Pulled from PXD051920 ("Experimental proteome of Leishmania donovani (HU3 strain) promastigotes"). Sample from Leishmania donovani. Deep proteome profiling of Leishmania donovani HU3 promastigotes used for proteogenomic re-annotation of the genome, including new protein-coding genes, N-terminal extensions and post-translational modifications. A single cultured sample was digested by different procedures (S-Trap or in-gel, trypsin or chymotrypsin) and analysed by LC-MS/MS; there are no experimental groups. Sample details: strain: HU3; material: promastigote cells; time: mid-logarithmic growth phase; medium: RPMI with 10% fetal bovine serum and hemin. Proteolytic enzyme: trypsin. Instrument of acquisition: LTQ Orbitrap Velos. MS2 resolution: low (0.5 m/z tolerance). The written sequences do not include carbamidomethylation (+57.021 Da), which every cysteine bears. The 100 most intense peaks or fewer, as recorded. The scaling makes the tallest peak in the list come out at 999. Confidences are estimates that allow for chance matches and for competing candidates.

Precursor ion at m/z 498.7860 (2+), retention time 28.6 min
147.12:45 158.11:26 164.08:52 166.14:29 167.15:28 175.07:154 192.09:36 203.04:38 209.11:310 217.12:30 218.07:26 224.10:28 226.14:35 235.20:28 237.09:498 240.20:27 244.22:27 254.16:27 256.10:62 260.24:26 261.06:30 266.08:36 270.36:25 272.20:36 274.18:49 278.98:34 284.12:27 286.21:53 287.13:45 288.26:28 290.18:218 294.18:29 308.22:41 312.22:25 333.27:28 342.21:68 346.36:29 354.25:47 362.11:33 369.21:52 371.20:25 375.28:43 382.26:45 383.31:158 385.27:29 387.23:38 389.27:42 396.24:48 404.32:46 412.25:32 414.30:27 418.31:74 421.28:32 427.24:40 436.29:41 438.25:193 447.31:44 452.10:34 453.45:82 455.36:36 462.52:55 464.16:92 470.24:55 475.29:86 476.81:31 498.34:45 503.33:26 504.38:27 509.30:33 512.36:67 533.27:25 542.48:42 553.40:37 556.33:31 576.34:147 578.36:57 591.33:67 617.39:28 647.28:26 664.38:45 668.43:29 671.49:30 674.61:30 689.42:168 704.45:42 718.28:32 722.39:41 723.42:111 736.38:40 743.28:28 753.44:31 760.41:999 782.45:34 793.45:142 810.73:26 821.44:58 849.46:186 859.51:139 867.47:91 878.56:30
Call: HVALTAAASR
Confidence: almost certain, 99%
Could also be: none
Formula: C42H73N15O13
Monoisotopic mass: 995.5512 Da
Mass error: +6.2 ppm
Share of listed intensity explained: 43%
Precursor neutral mass: 995.557 Da
Explained peaks:
  158.11 y1-NH3
  175.07 y1
  209.11 a2
  237.09 b2
  290.18 b3-H2O
  308.22 b3
  333.27 y3
  387.23 y4-NH3
  404.32 y4
  421.28 b4
  475.29 y5
  576.34 y6
  664.38 b7
  689.42 y7
  760.41 y8
  859.51 y9